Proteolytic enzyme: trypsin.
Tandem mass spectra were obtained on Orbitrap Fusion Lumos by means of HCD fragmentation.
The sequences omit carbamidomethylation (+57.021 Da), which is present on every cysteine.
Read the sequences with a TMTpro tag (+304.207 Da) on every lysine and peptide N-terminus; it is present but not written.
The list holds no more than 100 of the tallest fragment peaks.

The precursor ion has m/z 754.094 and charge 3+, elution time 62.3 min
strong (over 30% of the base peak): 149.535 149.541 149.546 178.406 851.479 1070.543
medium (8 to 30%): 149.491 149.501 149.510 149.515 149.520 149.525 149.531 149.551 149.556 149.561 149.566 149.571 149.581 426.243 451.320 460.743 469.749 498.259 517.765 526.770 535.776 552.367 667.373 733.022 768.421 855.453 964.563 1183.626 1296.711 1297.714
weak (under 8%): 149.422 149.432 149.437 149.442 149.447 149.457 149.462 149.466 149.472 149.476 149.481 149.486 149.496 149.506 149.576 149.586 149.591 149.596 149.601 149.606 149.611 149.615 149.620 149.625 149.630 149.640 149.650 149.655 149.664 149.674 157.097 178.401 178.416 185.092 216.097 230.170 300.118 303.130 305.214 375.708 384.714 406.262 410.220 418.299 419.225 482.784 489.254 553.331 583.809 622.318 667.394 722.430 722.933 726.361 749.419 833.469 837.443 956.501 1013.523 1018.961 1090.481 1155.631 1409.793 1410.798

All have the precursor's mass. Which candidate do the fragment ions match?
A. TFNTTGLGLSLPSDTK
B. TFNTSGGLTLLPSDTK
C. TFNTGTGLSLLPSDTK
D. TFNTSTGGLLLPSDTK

D = TFNTSTGGLLLPSDTK. Ion types: b and y; matched: 13 for A, 15 for B, 14 for C and 18 for D.

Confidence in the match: 99%
Assignments: y1 at 451.320, y2 at 552.367, y3 at 667.394, y5 at 851.479, y5++ at 426.243, y6 at 964.563, y6++ at 482.784, b1 at 406.262, b2 at 553.331, b3 at 667.373, b4 at 768.421, b5 at 855.453, b6 at 956.501, b7 at 1013.523, b8 at 1070.543, b9 at 1183.626, b10 at 1296.711, b11 at 1409.793, y5-H2O at 833.469, b5-H2O at 837.443, a9 at 1155.631, int. TGG at 216.097, int. PSD at 300.118, int. NTS at 303.130, whole tag at 305.214, b10 isotope at 1297.714, b11 isotope at 1410.798